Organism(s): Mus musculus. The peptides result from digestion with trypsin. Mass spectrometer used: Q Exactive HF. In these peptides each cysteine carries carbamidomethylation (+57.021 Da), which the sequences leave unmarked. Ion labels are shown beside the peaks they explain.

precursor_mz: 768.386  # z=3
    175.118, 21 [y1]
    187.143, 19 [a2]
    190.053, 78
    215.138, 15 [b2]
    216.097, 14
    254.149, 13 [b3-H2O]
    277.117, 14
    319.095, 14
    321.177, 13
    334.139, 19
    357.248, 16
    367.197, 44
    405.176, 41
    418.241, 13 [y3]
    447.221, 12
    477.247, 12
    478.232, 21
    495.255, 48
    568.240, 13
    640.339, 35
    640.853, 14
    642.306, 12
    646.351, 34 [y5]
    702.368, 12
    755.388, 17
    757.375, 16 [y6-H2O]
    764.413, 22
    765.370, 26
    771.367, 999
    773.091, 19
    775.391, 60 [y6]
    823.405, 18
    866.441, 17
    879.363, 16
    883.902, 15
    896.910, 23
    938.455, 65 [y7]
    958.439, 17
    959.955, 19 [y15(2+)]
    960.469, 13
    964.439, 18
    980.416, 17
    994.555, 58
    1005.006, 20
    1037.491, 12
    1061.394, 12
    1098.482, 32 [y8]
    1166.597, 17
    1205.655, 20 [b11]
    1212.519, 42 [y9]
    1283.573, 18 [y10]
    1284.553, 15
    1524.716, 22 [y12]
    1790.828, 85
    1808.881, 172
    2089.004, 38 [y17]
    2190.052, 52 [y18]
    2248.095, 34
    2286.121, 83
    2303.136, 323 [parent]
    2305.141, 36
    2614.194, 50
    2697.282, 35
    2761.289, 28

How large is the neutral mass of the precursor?
2302.136 Da. Working: subtract the proton mass 1.00728 from the m/z, then multiply by 3.

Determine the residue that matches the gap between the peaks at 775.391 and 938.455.
The interval measures 163.064 and matches tyrosine (Y), residue mass 163.063.

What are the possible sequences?
LTGIKHELQANCYEEVKDR
How sure: 99%
Other candidates: none close

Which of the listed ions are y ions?
y1, y3, y5, y6, y7, y8, y9, y10, y12, y15, y17 and y18.

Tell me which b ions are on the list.
b2 and b11.